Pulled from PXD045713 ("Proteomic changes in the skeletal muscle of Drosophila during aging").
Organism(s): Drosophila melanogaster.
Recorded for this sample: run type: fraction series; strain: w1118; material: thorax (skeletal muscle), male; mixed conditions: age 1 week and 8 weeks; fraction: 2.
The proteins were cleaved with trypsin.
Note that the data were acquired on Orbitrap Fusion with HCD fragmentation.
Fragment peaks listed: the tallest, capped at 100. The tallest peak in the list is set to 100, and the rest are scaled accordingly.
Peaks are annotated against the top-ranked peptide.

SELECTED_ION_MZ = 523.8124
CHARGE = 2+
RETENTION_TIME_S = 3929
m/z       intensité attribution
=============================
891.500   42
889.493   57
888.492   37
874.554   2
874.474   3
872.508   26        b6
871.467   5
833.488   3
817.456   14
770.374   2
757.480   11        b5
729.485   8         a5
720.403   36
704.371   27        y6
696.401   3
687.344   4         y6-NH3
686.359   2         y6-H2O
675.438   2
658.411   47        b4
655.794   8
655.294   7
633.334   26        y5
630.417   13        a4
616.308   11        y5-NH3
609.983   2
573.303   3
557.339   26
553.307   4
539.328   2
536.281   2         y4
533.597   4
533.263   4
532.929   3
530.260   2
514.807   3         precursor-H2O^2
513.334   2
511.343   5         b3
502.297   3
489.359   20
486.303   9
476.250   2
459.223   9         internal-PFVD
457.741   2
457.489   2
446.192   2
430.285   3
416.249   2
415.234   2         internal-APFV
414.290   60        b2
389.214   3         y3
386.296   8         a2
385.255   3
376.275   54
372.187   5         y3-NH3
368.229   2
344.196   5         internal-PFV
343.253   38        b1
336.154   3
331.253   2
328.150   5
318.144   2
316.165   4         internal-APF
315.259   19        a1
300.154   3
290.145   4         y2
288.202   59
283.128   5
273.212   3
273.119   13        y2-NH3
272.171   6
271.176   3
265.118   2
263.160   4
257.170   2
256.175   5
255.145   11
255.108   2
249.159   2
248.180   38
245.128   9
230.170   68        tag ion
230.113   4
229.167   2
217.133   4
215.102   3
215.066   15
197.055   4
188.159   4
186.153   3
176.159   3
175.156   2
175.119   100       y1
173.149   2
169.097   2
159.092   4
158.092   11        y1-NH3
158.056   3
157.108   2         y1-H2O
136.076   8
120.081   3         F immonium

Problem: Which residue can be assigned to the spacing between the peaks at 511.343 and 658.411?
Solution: The gap equals 147.068 and corresponds to phenylalanine (F), which has a residue mass of 147.068.

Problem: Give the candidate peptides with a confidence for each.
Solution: (tmt)-LAPFVDR (prob. 99%)

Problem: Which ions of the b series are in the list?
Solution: b1, b2, b3, b4, b5 and b6.

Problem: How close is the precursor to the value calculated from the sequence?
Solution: That is an error of -2.0 ppm, since the calculated m/z is 523.8134.

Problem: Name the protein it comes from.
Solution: Large proline-rich protein BAG6 (clone 2.45, B7Z0D3), residues 364 to 370 (not unique: other genes encoding it, 2).

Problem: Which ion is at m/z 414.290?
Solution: Ion b2 is the peak at m/z 414.290: the first 2 residues (LA), charge 1+.